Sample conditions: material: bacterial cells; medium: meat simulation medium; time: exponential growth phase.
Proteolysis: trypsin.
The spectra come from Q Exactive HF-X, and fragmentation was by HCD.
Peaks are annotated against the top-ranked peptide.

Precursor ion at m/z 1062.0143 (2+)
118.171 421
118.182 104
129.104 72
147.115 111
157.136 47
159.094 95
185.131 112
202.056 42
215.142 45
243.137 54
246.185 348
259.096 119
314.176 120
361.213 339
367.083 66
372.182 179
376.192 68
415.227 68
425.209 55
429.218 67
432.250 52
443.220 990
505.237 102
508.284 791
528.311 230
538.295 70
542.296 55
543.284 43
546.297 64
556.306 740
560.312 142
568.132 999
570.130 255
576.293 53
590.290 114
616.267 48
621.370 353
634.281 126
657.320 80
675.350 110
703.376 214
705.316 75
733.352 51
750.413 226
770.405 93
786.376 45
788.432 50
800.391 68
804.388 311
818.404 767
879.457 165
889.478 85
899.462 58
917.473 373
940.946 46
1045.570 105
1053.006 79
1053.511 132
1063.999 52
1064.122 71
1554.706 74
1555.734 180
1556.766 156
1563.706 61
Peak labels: 147.115: y(1) +K | 246.185: y(2) +V | 432.250: y(4) +GE | 560.312: y(5) +Q | 940.946: y(16)^2+ | 243.137: b(2) +EI | 429.218: b(3) +W | 576.293: b(4) +F | 1563.706: b(13) | 129.104: y(1)-18 | 415.227: y(4)-17 | 542.296: y(5)-18 | 543.284: y(5)-17 | 215.142: a(2) | 1053.006: p-18^2+ | 159.094: imm W | 1053.511: p-18^2+ isotope
Match: EIWFMGVDRDQADQGEVK (probable, 90%)
Modified residues: none; Matched intensity: 13%; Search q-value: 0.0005; Species: Brochothrix thermosphacta; Neutral mass: 2122.014 Da; Residues the ladder does not order: E1-I2, M5-D13, G15-E16